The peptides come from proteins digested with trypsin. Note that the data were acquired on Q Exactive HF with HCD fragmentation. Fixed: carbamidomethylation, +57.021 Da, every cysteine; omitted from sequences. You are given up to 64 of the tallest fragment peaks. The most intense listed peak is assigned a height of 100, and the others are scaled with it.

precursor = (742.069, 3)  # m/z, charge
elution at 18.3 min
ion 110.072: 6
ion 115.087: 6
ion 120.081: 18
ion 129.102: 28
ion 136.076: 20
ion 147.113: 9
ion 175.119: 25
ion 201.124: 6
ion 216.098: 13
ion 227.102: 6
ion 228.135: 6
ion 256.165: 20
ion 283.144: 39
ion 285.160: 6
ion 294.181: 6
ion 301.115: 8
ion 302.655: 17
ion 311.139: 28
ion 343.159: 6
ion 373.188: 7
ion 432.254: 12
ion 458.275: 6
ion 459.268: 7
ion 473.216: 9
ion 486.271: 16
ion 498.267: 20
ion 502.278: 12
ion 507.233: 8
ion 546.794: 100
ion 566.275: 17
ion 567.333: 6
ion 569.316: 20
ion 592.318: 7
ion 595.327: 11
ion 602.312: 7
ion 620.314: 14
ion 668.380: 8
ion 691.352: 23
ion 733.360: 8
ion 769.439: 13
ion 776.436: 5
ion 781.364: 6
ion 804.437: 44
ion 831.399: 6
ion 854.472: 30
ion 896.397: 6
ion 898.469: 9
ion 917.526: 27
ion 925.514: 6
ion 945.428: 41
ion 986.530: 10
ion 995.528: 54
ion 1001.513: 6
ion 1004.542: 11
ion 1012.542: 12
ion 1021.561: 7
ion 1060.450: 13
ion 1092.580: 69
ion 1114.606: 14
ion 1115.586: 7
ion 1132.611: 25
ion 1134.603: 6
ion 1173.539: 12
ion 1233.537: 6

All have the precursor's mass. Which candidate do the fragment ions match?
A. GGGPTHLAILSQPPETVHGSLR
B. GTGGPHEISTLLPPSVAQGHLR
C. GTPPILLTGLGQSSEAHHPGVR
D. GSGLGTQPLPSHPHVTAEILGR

A, i.e. GGGPTHLAILSQPPETVHGSLR. The b and y ion matches total 17 for A, 3 for B, 1 for C and 3 for D.

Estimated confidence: high, 99%
Matched peaks:
y1	175.119
y4	432.254
y5	569.316
y5++	285.160
y6	668.380
y8	898.469
y9	995.528
y9++	498.267
y10	1092.580
y10++	546.794
b6	507.233
b7	620.314
b8	691.352
b9	804.437
b10	917.526
b10++	459.268
b12	1132.611
b12-H2O	1114.606
b12-NH3	1115.586
a7	592.318
a9	776.436
int(LS)	201.124
int(SQ)	216.098
int(PE)	227.102
H immonium	110.072